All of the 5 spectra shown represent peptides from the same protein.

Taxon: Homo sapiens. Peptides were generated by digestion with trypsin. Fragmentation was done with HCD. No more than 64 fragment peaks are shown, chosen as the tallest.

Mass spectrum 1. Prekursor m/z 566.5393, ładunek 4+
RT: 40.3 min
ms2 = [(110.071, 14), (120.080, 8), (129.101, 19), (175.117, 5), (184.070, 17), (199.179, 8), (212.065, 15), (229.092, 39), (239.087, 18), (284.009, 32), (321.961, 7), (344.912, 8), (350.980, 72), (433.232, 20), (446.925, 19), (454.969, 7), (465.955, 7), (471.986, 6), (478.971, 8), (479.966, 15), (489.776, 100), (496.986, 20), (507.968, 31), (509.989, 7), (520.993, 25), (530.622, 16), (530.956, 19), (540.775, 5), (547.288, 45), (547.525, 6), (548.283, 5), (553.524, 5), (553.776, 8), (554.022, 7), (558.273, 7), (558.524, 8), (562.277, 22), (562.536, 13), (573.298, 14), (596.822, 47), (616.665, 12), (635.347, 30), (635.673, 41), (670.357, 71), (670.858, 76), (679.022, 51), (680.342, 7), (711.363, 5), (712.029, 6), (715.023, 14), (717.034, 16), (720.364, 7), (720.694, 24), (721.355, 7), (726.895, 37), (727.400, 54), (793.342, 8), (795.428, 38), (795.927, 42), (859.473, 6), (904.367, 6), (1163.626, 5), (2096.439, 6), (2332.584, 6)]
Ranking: {"NNMGEKHLFVDLGVYTRNR": "99%"}
Ion assignments:
175.12  y(1) +R
433.23  y(7)^2
489.78  y(8)^2 +L
547.29  y(9)^2 +D
596.82  y(10)^2 +V
670.36  y(11)^2 +F
726.90  y(12)^2 +L
795.43  y(13)^2 +H
530.62  y(13)^3
859.47  y(14)^2 +K
635.35  y(16)^3 +GE
679.02  y(17)^3 +M
717.03  y(18)^3 +N
229.09  b(2) +NN
212.07  b(2)-NH3
793.34  b(7)-H2O
562.28  precursor-NH3^4
110.07  immonium H
120.08  immonium F
530.96  y(13)^3+i
670.86  y(11)^2+i
727.40  y(12)^2+i
795.93  y(13)^2+i

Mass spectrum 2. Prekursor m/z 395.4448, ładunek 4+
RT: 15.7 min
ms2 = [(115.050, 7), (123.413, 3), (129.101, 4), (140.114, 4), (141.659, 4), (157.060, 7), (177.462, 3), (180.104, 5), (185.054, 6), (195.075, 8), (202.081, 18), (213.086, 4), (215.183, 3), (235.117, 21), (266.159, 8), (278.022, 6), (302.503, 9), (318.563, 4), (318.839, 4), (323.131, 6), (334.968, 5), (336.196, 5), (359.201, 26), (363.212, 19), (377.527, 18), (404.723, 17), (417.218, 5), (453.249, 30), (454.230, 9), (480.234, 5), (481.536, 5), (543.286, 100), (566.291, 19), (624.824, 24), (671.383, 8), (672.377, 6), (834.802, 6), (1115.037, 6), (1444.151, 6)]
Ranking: {"SNETQNPHKPSPSR": "99%"}
Ion assignments:
359.20  y(3) +PSR
180.10  y(3)^2
543.29  y(5) +PS
671.38  y(6) +K
336.20  y(6)^2
404.72  y(7)^2 +H
453.25  y(8)^2 +P
302.50  y(8)^3
624.82  y(11)^2 +TQN
202.08  b(2) +SN
185.05  b(2)-NH3
235.12  int PH
266.16  int HK
363.21  int PHK

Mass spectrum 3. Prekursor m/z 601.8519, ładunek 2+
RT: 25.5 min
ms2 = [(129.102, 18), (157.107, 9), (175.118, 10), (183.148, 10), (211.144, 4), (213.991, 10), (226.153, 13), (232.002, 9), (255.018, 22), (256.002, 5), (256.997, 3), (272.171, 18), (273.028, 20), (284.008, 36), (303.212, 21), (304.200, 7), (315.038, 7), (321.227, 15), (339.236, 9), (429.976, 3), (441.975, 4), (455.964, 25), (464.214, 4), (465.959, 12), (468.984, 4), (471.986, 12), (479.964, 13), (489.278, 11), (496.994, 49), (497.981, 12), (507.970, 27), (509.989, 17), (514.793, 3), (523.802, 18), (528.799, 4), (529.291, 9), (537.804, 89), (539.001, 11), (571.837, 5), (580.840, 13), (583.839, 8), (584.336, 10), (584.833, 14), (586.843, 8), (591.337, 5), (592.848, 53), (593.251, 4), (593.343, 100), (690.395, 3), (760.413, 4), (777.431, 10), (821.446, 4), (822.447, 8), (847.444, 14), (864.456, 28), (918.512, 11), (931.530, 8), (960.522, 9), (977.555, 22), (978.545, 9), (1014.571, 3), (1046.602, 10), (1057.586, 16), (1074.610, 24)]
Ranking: {"KPLSSVYRPR": "99%"}
Ion assignments:
175.12  y(1) +R
272.17  y(2) +P
591.34  y(4) +YR
690.40  y(5) +V
777.43  y(6) +S
864.46  y(7) +S
977.56  y(8) +L
489.28  y(8)^2
1074.61  y(9) +P
537.80  y(9)^2
226.15  b(2) +KP
339.24  b(3) +L
931.53  b(8)
514.79  b(9)^2 +P
157.11  y(1)-H2O
760.41  y(6)-NH3
847.44  y(7)-NH3
960.52  y(8)-NH3
1057.59  y(9)-NH3
528.80  y(9)-H2O^2
529.29  y(9)-NH3^2
321.23  b(3)-H2O
592.85  precursor-H2O^2
593.34  precursor-NH3^2
183.15  int PL-CO
211.14  int PL

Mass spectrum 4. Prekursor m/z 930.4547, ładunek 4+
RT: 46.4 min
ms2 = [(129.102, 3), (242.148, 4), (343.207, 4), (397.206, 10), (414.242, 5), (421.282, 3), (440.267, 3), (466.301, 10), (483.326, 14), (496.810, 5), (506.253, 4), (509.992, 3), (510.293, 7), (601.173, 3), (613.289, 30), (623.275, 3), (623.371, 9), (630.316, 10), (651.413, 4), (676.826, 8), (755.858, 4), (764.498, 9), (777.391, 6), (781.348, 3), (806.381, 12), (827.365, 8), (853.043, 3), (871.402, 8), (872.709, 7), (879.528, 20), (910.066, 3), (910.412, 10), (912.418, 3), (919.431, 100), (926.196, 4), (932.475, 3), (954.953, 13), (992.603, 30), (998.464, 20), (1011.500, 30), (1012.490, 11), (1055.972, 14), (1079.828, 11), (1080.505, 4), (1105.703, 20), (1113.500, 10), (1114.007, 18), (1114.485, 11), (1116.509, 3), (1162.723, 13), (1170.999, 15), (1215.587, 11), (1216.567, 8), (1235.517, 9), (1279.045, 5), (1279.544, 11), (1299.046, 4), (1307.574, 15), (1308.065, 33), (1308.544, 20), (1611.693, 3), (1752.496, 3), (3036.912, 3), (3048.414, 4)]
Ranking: {"KILQPALDLLGSEDDDSAPETTGHGFPHFSEAPAR": "99%"}
Ion assignments:
343.21  y(3) +PAR
414.24  y(4) +A
630.32  y(6) +SE
777.39  y(7) +F
1011.50  y(9) +PH
506.25  y(9)^2
1215.59  y(11) +GF
676.83  y(12)^2 +H
755.86  y(14)^2 +TG
806.38  y(15)^2 +T
919.43  y(17)^2 +PE
613.29  y(17)^3
954.95  y(18)^2 +A
998.46  y(19)^2 +S
1055.97  y(20)^2 +D
1113.50  y(21)^2 +D
1171.00  y(22)^2 +D
1235.52  y(23)^2 +E
1279.05  y(24)^2 +S
853.04  y(24)^3
1307.57  y(25)^2 +G
483.33  b(4)
651.41  b(6) +PA
764.50  b(7) +L
879.53  b(8) +D
440.27  b(8)^2
992.60  b(9) +L
496.81  b(9)^2
1105.70  b(10) +L
1162.72  b(11) +G
910.41  y(17)-H2O^2
1299.05  y(25)-NH3^2
466.30  b(4)-NH3
932.48  b(18)-H2O^2
926.20  precursor-NH3^4
242.15  int LQ
397.21  int PALD
510.29  int PALDL
623.28  int PETTGH
623.37  int PALDLL
1114.01  y(21)^2+i
1279.54  y(24)^2+i
1308.07  y(25)^2+i

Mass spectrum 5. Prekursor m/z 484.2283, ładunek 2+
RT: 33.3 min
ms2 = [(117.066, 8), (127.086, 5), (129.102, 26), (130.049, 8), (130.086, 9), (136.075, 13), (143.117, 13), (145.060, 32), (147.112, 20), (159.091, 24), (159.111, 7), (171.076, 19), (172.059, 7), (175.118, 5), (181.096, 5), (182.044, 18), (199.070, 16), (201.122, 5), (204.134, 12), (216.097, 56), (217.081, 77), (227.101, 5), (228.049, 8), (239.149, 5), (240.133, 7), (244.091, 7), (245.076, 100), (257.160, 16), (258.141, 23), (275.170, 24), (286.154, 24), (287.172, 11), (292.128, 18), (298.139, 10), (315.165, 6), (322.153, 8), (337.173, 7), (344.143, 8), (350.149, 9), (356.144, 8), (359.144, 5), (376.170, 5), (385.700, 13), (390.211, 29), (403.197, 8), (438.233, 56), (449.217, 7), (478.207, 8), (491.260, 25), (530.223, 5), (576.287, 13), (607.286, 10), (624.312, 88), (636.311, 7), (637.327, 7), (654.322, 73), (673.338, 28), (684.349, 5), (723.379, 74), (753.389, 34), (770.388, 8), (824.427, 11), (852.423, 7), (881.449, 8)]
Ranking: {"N(+0.98)EVWYQK": "99%"}
Ion assignments:
147.11  y(1) +K
275.17  y(2) +Q
438.23  y(3) +Y
624.31  y(4) +W
723.38  y(5) +V
852.42  y(6) +E
245.08  b(2) +N(+0.98)E
344.14  b(3) +V
530.22  b(4) +W
129.10  y(1)-H2O
130.09  y(1)-NH3
257.16  y(2)-H2O
258.14  y(2)-NH3
607.29  y(4)-NH3
228.05  b(2)-NH3
217.08  a(2)
286.15  int VW
292.13  int YQ
322.15  int WY-CO
350.15  int WY
449.22  int VWY
478.21  int WYQ
136.08  immonium Y
159.09  immonium W

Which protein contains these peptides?
DNA-directed primase/polymerase protein (PRIMPOL, Q96LW4).

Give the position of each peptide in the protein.
KPLSSVYRPR (22-31), KILQPALDLLGSEDDDSAPETTGHGFPHFSEAPAR (191-225), NNMGEKHLFVDLGVYTRNR (270-288), NEVWYQK (439-445), SNETQNPHKPSPSR (489-502).

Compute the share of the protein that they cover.
They cover 85 of 560 residues (15%).